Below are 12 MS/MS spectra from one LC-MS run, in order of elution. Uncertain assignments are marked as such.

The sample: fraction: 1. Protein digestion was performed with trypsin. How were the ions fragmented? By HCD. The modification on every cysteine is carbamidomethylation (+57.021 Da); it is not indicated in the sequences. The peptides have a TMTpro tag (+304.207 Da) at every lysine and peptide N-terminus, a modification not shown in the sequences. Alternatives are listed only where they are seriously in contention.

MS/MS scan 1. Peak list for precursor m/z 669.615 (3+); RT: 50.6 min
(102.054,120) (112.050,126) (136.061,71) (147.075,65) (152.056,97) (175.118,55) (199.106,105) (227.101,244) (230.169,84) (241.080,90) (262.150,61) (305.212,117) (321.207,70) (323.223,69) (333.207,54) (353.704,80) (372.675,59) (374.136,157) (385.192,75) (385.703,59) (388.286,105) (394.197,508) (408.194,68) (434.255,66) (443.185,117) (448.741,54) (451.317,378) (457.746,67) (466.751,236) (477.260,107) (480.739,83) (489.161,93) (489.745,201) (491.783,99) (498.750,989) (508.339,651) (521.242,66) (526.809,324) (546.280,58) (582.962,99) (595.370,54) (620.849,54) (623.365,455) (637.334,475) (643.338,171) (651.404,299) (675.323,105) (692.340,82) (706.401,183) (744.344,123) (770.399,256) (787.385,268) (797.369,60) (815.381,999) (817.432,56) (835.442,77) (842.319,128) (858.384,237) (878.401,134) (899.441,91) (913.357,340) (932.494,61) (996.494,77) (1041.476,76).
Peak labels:
- 451.317: y1
- 508.339: y2
- 623.365: y3
- 770.399: y4
- 385.703: y4++
- 899.441: y5
- 996.494: y6
- 498.750: y6++
- 477.260: b2
- 706.401: y4-CH4SO
- 353.704: y4-CH4SO++
- 835.442: y5-CH4SO
- 932.494: y6-CH4SO
- 466.751: y6-CH4SO++
- 489.745: y6-H2O++
- 546.280: b3-H3PO4
- 675.323: b4-H3PO4
- 842.319: b5-H3PO4
- 913.357: b6-H3PO4
- 374.136: int PEM[Oxidation]
- 489.161: int PEM[Oxidation]D
- 102.054: immonium E
- 305.212: intact tag
Ranking: {"GDS[Phospho]ES[Phospho]APEM[Oxidation]DGK": 0.98}
Theoretical neutral mass: 2005.8238 Da
Intensity explained: 45%
Cleavages seen: 7 of 11

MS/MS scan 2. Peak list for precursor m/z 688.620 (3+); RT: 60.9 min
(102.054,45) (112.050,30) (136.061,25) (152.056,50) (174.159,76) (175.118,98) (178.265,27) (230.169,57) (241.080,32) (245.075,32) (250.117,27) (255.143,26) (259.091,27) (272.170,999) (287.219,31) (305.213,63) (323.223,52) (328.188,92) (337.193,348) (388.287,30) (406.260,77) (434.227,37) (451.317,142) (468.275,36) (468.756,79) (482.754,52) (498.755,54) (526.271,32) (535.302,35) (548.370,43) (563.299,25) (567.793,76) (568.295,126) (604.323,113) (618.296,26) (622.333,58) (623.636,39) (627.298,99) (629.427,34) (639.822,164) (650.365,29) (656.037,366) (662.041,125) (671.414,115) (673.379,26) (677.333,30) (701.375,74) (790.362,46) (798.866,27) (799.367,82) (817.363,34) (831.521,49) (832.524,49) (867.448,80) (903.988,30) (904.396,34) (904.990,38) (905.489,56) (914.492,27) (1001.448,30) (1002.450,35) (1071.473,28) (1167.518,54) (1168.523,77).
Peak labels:
- 175.118: y1
- 272.170: y2
- 817.363: y7
- 904.396: y8
- 1001.448: y9
- 406.260: b1
- 535.302: b2
- 255.143: y2-NH3
- 1167.518: y11-H3PO4
- 604.323: b3-H3PO4
- 701.375: b4-H3PO4
- 102.054: immonium E
- 305.213: intact tag
- 1002.450: y9 isotope
- 1168.523: y11-H3PO4 isotope
Ranking: {"TES[Phospho]PPS[Phospho]PSSDVEDPR": 0.65, "other": 0.35}

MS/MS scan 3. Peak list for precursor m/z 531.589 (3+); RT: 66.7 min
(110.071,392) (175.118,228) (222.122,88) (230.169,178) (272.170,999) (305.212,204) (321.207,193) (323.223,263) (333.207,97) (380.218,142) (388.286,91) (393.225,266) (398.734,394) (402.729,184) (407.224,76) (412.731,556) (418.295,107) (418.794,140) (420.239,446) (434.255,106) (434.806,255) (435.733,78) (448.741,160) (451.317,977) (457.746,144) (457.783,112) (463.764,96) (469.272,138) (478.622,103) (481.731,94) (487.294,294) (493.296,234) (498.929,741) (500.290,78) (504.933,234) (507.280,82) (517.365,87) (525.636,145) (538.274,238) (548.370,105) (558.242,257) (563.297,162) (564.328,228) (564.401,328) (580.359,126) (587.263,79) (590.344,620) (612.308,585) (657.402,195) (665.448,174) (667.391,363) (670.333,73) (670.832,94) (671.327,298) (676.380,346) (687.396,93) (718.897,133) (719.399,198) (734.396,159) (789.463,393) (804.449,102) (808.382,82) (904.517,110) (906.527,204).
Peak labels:
- 175.118: y1
- 272.170: y2
- 587.263: y10++
- 420.239: b1
- 590.344: b3
- 687.396: b4
- 412.731: b5++
- 469.272: b6++
- 558.242: y5-H3PO4
- 671.327: y6-H3PO4
- 808.382: y7-H3PO4
- 481.731: y9-H3PO4++
- 538.274: y10-H3PO4++
- 612.308: b9-H3PO4++
- 498.929: precursor-H3PO4+++
- 110.071: immonium H
- 305.212: intact tag
Ranking: {"DLGPHLCGS[Phospho]PR": 0.99}
Theoretical neutral mass: 1591.7503 Da
Intensity explained: 40%
Cleavages seen: 7 of 10

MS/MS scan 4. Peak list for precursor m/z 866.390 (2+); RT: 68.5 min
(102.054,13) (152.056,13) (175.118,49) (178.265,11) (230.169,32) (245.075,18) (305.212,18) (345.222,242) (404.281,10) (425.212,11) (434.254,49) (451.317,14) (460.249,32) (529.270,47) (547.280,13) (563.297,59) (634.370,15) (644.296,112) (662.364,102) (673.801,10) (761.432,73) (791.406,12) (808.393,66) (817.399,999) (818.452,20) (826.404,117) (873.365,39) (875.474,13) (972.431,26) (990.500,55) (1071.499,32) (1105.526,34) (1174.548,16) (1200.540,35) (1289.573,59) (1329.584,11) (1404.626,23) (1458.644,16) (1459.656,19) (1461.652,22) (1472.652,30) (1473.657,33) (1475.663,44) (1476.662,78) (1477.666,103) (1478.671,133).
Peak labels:
- 175.118: y1
- 345.222: y3
- 460.249: y4
- 434.254: b1
- 563.297: b2
- 662.364: b3
- 761.432: b4
- 818.452: b5
- 875.474: b6
- 990.500: b7
- 1105.526: b8
- 529.270: y5-H3PO4
- 644.296: y6-H3PO4
- 873.365: y9-H3PO4
- 972.431: y10-H3PO4
- 1071.499: y11-H3PO4
- 1200.540: y12-H3PO4
- 1174.548: b9-H3PO4
- 1289.573: b10-H3PO4
- 634.370: a3
- 817.399: precursor-H3PO4++
- 102.054: immonium E
- 305.212: intact tag
Ranking: {"EEVVGGDDS[Phospho]DGLR": 0.90}
Theoretical neutral mass: 1730.7685 Da
Intensity explained: 72%
Cleavages seen: 11 of 12

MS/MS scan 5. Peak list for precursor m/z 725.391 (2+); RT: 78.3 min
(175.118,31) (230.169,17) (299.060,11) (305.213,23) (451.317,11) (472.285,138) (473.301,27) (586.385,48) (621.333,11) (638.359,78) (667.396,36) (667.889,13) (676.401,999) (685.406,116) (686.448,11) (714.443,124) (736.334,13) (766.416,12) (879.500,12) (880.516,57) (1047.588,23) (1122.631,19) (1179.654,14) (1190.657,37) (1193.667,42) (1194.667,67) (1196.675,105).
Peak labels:
- 175.118: y1
- 472.285: y4
- 736.334: y6
- 473.301: b2
- 586.385: b3
- 714.443: b4
- 638.359: y6-H3PO4
- 766.416: y7-H3PO4
- 879.500: y8-H3PO4
- 880.516: b6-H3PO4
- 686.448: a4
- 676.401: precursor-H3PO4++
- 305.213: intact tag
Ranking: {"PALQPS[Phospho]PSIR": 0.85, "other": 0.15}
Theoretical neutral mass: 1448.7713 Da
Intensity explained: 75%
Cleavages seen: 5 of 9

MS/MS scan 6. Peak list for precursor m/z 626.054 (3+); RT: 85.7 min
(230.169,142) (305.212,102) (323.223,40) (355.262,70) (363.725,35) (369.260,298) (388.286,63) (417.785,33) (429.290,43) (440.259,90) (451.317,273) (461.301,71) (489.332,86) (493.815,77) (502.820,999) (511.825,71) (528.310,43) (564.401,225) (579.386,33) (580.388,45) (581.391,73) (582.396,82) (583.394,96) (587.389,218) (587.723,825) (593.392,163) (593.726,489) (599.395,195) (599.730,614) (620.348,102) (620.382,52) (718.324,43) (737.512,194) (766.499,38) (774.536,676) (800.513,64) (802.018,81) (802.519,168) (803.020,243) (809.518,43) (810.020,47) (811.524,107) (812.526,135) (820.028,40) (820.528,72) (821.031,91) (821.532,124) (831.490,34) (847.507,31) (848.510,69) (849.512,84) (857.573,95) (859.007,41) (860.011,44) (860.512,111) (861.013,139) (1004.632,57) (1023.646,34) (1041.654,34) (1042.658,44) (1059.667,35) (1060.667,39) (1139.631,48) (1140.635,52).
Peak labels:
- 451.317: y1
- 564.401: y2
- 774.536: y4
- 1139.631: y7
- 737.512: b1
- 369.260: b1++
- 417.785: b2++
- 461.301: b3++
- 857.573: y5-H3PO4
- 429.290: y5-H3PO4++
- 1041.654: y7-H3PO4
- 1004.632: b4-H3PO4
- 502.820: b4-H3PO4++
- 593.392: precursor-H3PO4+++
- 305.212: intact tag
- 1042.658: y7-H3PO4 isotope
- 1140.635: y7 isotope
Ranking: {"KPST[Phospho]PILK": 0.99}
Theoretical neutral mass: 1875.1416 Da
Intensity explained: 38%
Cleavages seen: 6 of 7

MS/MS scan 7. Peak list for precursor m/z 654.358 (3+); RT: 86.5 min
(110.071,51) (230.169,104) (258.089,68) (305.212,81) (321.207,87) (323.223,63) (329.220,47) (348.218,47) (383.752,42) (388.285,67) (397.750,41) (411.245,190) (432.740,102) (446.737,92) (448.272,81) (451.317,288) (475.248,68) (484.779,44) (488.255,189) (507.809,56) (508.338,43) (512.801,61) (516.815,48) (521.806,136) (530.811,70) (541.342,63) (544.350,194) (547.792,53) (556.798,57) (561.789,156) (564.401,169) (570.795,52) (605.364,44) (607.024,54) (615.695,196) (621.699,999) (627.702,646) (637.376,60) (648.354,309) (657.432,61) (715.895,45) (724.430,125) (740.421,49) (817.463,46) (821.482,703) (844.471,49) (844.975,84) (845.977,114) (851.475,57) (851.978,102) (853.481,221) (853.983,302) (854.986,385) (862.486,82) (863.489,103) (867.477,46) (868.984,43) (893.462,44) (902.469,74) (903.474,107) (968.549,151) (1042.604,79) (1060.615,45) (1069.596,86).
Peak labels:
- 451.317: y1
- 564.401: y2
- 724.430: y3
- 821.482: y4
- 411.245: y4++
- 968.549: y5
- 484.779: y5++
- 1069.596: y6
- 446.737: b4++
- 570.795: b6++
- 544.350: b2-H3PO4
- 657.432: b3-H3PO4
- 329.220: b3-H3PO4++
- 397.750: b4-H3PO4++
- 448.272: b5-H3PO4++
- 488.255: b5-H2O++
- 1042.604: b6-H3PO4
- 521.806: b6-H3PO4++
- 561.789: b6-H2O++
- 621.699: precursor-H3PO4+++
- 648.354: precursor-H2O+++
- 258.089: int PC
- 110.071: immonium H
- 305.212: intact tag
Ranking: {"RT[Phospho]IHTFPCLK": 0.98}
Theoretical neutral mass: 1960.0615 Da
Intensity explained: 52%
Cleavages seen: 6 of 9

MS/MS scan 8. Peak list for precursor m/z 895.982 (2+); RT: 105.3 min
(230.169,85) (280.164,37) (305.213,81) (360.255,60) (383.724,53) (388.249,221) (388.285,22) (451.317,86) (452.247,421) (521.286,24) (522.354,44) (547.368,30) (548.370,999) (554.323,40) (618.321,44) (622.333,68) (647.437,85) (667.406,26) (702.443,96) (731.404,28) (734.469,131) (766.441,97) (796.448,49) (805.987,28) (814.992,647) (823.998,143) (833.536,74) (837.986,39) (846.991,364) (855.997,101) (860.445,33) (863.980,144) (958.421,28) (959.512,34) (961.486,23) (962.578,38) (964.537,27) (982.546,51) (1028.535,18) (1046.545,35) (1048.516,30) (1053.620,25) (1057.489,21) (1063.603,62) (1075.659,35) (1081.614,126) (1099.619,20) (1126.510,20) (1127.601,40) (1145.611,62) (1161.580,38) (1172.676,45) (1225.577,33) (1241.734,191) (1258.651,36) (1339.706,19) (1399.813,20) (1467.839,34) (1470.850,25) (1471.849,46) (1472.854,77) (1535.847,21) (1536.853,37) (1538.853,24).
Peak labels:
- 451.317: y1
- 548.370: y2
- 647.437: y3
- 734.469: y4
- 833.536: y5
- 962.578: y6
- 1075.659: y7
- 1339.706: y9
- 452.247: b1
- 958.421: b5
- 1057.489: b6
- 1241.734: y9-H3PO4
- 618.321: b3-H3PO4
- 731.404: b4-H3PO4
- 860.445: b5-H3PO4
- 959.512: b6-H3PO4
- 1046.545: b7-H3PO4
- 1126.510: b7-H2O
- 1145.611: b8-H3PO4
- 1225.577: b8-H2O
- 846.991: precursor-H3PO4++
- 863.980: precursor-CH4SO++
- 305.213: intact tag
Ranking: {"M[Oxidation]PS[Phospho]LEVSVPK": 0.99}
Theoretical neutral mass: 1789.9546 Da
Intensity explained: 52%
Cleavages seen: 8 of 9

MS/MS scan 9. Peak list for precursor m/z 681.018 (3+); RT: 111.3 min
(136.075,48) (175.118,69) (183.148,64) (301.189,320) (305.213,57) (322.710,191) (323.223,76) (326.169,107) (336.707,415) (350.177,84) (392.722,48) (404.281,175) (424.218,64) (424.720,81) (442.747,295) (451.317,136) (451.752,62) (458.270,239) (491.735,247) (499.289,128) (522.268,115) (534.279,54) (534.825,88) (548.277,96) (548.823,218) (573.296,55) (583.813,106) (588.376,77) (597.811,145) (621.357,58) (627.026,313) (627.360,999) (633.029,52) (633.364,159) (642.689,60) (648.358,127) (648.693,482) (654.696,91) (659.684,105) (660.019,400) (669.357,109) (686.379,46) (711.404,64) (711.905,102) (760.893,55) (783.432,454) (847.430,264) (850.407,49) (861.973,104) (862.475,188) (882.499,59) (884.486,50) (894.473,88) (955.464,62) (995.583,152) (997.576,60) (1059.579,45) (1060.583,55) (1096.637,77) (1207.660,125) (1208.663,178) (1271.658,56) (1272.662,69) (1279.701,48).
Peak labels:
- 175.118: y1
- 522.268: y4
- 847.430: y7
- 424.218: y7++
- 1059.579: y9
- 1271.658: y11
- 350.177: b3++
- 491.735: b6++
- 548.277: b7++
- 597.811: b8++
- 458.270: y4-CH4SO
- 573.296: y5-CH4SO
- 686.379: y6-CH4SO
- 783.432: y7-CH4SO
- 882.499: y8-CH4SO
- 995.583: y9-CH4SO
- 1207.660: y11-CH4SO
- 301.189: b3-H3PO4++
- 336.707: b4-H3PO4++
- 850.407: b5-NH3
- 884.486: b6-H3PO4
- 442.747: b6-H3PO4++
- 997.576: b7-H3PO4
- 499.289: b7-H3PO4++
- 1096.637: b8-H3PO4
- 548.823: b8-H3PO4++
- 711.404: b11-H3PO4++
- 648.358: precursor-H3PO4+++
- 659.684: precursor-CH4SO+++
- 326.169: int PDL
- 305.213: intact tag
- 711.905: b11-H3PO4++ isotope
- 1060.583: y9 isotope
- 1208.663: y11-CH4SO isotope
- 1272.662: y11 isotope
Ranking: {"RAS[Phospho]APDLVPLDLSM[Oxidation]R": 0.98}
Theoretical neutral mass: 2040.0400 Da
Intensity explained: 52%
Cleavages seen: 7 of 14

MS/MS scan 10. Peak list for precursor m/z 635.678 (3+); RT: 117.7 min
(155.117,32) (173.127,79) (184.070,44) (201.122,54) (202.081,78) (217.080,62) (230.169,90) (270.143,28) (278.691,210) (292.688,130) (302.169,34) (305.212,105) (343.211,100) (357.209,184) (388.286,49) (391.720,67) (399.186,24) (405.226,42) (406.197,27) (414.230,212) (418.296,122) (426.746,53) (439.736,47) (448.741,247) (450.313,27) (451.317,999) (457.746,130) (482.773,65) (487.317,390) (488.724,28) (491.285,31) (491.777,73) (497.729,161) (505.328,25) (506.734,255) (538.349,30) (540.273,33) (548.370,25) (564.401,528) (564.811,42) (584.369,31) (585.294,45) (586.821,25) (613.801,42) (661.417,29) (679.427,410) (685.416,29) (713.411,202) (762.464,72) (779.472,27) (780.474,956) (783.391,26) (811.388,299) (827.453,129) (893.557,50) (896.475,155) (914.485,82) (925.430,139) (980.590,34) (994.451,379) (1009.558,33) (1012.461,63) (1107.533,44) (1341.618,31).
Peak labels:
- 451.317: y1
- 564.401: y2
- 679.427: y3
- 780.474: y4
- 893.557: y5
- 980.590: y6
- 418.296: b1
- 585.294: b2
- 811.388: b4
- 925.430: b5
- 1012.461: b6
- 1341.618: b9
- 661.417: y3-H2O
- 762.464: y4-H2O
- 487.317: b2-H3PO4
- 584.369: b3-H3PO4
- 713.411: b4-H3PO4
- 827.453: b5-H3PO4
- 914.485: b6-H3PO4
- 994.451: b6-H2O
- 1107.533: b7-H2O
- 783.391: a4
- 173.127: int SI-CO
- 184.070: int NS-H2O
- 201.122: int SI
- 202.081: int NS
- 217.080: int TD
- 302.169: int SIT
- 305.212: intact tag
Ranking: {"LS[Phospho]PENSITDLK": 0.99}
Theoretical neutral mass: 1904.0153 Da
Intensity explained: 67%
Cleavages seen: 9 of 10

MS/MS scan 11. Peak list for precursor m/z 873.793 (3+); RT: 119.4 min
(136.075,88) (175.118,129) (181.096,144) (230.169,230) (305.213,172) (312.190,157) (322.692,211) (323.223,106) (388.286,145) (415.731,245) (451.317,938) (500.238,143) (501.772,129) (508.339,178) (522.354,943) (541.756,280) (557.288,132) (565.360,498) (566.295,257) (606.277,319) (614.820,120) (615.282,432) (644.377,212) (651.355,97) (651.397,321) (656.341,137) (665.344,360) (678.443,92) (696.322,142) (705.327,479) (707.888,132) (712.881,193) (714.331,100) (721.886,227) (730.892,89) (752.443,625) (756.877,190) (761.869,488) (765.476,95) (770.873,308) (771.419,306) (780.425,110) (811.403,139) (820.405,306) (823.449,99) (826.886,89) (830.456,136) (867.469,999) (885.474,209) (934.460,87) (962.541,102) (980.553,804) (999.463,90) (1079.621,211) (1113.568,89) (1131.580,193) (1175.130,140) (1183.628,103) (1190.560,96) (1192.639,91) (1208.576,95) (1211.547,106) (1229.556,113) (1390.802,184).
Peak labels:
- 451.317: y1
- 522.354: y2
- 651.397: y3
- 752.443: y4
- 867.469: y5
- 980.553: y6
- 1079.621: y7
- 1390.802: y10
- 999.463: b5
- 500.238: b5++
- 1229.556: b7
- 615.282: b7++
- 714.331: b9++
- 770.873: b10++
- 820.405: b11++
- 934.460: b13++
- 962.541: y6-H2O
- 644.377: b3-H3PO4
- 322.692: b3-H3PO4++
- 830.456: b4-H3PO4
- 415.731: b4-H3PO4++
- 501.772: b6-H3PO4++
- 541.756: b6-H2O++
- 1131.580: b7-H3PO4
- 1211.547: b7-H2O
- 566.295: b7-H3PO4++
- 606.277: b7-H2O++
- 614.820: b8-H3PO4++
- 665.344: b9-H3PO4++
- 705.327: b9-H2O++
- 721.886: b10-H3PO4++
- 761.869: b10-H2O++
- 771.419: b11-H3PO4++
- 811.403: b11-H2O++
- 885.474: b13-H3PO4++
- 312.190: int PTL
- 305.213: intact tag
Ranking: {"RNS[Phospho]WATEPTLVLDTEAK": 0.98}
Theoretical neutral mass: 2618.3602 Da
Intensity explained: 75%
Cleavages seen: 10 of 16

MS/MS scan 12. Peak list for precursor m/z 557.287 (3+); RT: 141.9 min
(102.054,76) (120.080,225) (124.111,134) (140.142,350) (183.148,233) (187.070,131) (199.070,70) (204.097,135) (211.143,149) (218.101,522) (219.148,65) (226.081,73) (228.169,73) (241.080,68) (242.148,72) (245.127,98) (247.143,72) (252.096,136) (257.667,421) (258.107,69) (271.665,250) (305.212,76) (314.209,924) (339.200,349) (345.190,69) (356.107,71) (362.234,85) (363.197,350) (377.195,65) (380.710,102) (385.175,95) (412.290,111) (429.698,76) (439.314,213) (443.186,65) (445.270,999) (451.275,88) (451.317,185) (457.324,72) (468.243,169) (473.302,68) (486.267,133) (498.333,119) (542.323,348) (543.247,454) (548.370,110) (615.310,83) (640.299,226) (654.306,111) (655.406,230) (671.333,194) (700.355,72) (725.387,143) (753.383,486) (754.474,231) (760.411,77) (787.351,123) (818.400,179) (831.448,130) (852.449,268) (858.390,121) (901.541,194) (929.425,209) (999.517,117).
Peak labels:
- 204.097: y2
- 671.333: y6
- 818.400: y7
- 362.234: b1
- 543.247: b2
- 640.299: b3
- 753.383: b4
- 852.449: b5
- 999.517: b6
- 187.070: y2-NH3
- 443.186: y4-H2O
- 654.306: y6-NH3
- 445.270: b2-H3PO4
- 542.323: b3-H3PO4
- 655.406: b4-H3PO4
- 754.474: b5-H3PO4
- 901.541: b6-H3PO4
- 725.387: a4
- 339.200: int PLQ
- 468.243: int PLQE
- 486.267: int FPLQ
- 102.054: immonium E
- 120.080: immonium F
- 305.212: intact tag
Ranking: {"GT[Phospho]PLVFPLQENA": 0.99}
Theoretical neutral mass: 1668.8449 Da
Intensity explained: 47%
Cleavages seen: 7 of 11